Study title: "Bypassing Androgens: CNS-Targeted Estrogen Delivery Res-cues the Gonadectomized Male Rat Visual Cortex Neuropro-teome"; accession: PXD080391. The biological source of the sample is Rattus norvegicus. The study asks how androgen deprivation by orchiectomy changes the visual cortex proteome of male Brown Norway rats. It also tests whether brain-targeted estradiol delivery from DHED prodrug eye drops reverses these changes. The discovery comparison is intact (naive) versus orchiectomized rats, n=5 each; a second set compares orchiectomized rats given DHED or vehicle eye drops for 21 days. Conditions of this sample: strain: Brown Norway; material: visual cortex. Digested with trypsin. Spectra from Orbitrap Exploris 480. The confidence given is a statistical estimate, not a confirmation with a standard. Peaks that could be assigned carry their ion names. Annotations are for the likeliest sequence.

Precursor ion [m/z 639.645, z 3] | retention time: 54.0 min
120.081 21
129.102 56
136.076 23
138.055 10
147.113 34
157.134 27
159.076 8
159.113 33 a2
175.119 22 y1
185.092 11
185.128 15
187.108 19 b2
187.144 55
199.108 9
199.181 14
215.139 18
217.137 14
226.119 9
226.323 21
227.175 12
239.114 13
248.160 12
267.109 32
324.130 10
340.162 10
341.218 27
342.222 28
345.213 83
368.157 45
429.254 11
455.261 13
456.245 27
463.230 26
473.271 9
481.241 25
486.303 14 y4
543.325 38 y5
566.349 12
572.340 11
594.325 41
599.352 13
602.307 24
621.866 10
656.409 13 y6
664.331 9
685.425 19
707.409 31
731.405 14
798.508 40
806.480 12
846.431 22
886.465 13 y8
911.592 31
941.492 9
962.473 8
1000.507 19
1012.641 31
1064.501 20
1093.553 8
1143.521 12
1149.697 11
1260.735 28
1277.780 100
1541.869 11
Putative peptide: SVSTPSEAGSQDDLGPLTR
Confidence in the match: 0.90
Competing matches: n/a
Modifications: none
Calculated monoisotopic mass: 1915.9123 Da
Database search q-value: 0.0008
Neutral mass: 1915.913 Da
Order taken from the database: S1-V2, S3-Q11, P16-T18